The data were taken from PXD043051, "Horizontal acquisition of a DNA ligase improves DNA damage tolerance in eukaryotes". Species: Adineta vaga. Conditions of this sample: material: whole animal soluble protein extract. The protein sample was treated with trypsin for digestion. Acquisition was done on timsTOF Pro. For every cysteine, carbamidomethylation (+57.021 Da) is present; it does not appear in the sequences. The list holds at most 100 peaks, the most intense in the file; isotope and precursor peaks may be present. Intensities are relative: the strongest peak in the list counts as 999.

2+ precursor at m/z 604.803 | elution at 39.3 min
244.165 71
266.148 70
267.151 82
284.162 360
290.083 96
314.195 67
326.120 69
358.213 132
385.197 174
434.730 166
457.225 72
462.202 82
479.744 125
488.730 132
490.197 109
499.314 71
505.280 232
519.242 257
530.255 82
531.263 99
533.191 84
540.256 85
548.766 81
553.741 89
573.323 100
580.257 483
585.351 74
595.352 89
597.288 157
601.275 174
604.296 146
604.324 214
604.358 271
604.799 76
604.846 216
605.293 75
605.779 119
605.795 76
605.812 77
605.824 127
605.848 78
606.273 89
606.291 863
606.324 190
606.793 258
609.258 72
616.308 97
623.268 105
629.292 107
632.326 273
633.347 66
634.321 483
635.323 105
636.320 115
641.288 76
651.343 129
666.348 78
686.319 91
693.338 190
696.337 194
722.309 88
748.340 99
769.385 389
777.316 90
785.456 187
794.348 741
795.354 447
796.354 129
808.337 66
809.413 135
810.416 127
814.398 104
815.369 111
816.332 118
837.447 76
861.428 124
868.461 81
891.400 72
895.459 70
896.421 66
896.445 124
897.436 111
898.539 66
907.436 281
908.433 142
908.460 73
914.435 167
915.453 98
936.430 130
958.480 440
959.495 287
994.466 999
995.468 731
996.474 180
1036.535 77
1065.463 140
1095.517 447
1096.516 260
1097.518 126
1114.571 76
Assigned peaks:
ion	m/z
y(8)	994.466
y(6)	794.348
y(8) M+1	995.468
y(5)	634.321
y(6) M+1	795.354
y(9)	1095.517
b(3)-H2O	284.162
y(7)	907.436
y(9) M+1	1096.516
y(4)	505.280
y(8) M+2	996.474
y(7) M+1	908.433
y(3)	358.213
y(8)-H2O²⁺	488.730
y(6) M+2	796.354
y(9) M+2	1097.518
internal-SLCE	490.197
y(5) M+1	635.323
y(5)-H2O	616.308
b(6)-H2O	686.319
y(6)-NH3	777.316
internal-TSLC	462.202
y(2)	244.165
Candidate peptides:
1. ITSLCEFNPK - confident
Chemical formula: C53H85N13O17S | Calculated mass: 1207.5907 Da | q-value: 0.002 | Neutral mass: 1207.591 Da | Order not shown by the fragments: P9-K10